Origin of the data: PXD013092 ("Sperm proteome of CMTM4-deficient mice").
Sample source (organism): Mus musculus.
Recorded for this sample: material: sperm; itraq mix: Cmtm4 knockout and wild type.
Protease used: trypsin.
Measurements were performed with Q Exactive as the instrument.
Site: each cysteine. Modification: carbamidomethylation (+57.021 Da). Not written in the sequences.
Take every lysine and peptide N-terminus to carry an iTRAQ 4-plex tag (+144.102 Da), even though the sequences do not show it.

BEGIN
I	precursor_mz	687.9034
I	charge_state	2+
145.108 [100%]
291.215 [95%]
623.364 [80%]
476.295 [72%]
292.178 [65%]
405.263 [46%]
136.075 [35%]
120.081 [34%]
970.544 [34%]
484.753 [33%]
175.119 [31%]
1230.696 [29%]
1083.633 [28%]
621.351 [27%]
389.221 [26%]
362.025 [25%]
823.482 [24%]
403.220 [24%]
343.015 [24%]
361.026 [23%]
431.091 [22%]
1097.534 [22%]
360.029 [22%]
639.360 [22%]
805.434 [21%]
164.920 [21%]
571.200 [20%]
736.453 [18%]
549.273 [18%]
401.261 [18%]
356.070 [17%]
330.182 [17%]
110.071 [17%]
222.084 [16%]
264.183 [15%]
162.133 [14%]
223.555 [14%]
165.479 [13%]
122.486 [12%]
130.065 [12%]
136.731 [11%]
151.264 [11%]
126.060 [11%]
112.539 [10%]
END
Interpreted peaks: y1 291.215, y3 476.295, y4 623.364, y5 736.453, y6 823.482, y7 970.544, y8 1083.633, b1 292.178, b2 405.263, b4 639.360, y2-H2O 401.261, b4-H2O 621.351, a1 264.183, Imm-F 120.081, whole tag 145.108
First choice: FLFSLFGQK
Reliability: 0.99
Chemical formula: C63[13C]6H103N13[15N]2O14
Calculated monoisotopic mass: 1373.7951 Da
Precursor error: -2.1 ppm
Matched intensity: 54%
Cleavages seen: 7 of 8
Residues the ladder does not order: G7-Q8